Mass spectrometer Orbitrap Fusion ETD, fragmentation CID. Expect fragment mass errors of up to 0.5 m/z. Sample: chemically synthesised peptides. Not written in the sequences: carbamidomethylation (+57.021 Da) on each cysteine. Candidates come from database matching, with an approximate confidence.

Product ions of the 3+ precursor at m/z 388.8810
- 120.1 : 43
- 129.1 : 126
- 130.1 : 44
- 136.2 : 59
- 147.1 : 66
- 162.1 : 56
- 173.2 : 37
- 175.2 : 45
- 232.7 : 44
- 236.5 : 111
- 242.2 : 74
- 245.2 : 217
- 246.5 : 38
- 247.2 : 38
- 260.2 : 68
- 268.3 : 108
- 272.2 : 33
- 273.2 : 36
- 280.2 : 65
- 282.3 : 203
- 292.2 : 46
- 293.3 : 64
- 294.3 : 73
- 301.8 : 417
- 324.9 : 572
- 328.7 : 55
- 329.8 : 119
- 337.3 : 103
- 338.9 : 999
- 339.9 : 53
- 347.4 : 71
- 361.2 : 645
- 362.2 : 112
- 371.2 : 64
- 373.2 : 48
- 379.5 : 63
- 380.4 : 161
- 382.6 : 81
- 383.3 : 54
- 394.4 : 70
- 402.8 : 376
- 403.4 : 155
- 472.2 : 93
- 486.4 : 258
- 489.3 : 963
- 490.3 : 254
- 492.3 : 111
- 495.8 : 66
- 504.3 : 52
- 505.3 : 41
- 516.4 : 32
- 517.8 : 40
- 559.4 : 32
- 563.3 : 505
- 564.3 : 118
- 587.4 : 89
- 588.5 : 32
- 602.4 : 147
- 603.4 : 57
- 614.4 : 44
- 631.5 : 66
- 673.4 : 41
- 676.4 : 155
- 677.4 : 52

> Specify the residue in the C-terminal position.
R = arginine.

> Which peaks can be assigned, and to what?
mz,ion
175.2,y1 +R
361.2,y2 +W
489.3,y3 +Q
245.2,y3 2+
602.4,y4 +L
301.8,y4 2+
673.4,y5 +A
337.3,y5 2+
492.3,b4
563.3,b5 +A
282.3,b5 2+
676.4,b6 +L
338.9,b6 2+
402.8,b7 2+ +Q
495.8,b8 2+ +W
472.2,y3-NH3
329.8,b6-H2O 2+
292.2,a2
362.2,y2 isotope
490.3,y3 isotope
564.3,b5 isotope
603.4,y4 isotope
677.4,b6 isotope

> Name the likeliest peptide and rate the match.
YRTAALQWR
Certainty: 95%

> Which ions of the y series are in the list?
y1, y2, y3, y4 and y5.

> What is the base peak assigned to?
Ion b6 2+ is the peak at m/z 338.9: the first 6 residues (YRTAAL), charge 2+.

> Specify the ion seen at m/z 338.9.
What appears at m/z 338.9 is b6 2+, namely the first 6 residues (YRTAAL), charge 2+.

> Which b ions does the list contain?
b4, b5, b6, b7 and b8.